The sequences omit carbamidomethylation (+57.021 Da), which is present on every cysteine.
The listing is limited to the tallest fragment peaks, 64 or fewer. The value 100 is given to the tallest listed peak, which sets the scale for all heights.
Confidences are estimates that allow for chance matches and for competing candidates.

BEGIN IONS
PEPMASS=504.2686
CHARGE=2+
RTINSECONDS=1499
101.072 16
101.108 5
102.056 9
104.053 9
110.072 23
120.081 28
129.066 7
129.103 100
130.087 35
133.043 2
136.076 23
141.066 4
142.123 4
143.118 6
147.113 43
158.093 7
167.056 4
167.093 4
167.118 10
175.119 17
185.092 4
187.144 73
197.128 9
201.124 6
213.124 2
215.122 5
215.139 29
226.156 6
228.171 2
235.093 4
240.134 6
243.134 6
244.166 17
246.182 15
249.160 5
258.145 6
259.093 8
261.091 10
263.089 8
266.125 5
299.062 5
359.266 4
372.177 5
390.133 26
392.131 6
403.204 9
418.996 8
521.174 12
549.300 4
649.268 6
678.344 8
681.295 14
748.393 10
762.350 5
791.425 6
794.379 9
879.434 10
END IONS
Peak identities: 147.113 = y_1, 246.182 = y_2, 359.266 = y_3, 748.393 = y_6, 879.434 = y_7, 649.268 = b_5, 762.350 = b_6, 129.103 = y_1-H2O, 130.087 = y_1-NH3, 228.171 = y_2-H2O, 101.108 = a_1, 102.056 = imm. E, 104.053 = imm. M
Putative IDs:
- KMMEEIVK, very strong, 99%
PTMs: none | Molecular formula: C43H78N10O13S2 | Calculated mass: 1006.5191 Da | Error: +3.5 ppm | Organism: Equus caballus | Residues whose order the peaks leave open: M3-E5

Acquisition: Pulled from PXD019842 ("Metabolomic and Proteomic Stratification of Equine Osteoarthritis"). Organism: Equus caballus. Recorded for this sample: material: synovial fluid; extract: native (no depletion). Digestion was done with trypsin. The instrument in this experiment was Q Exactive.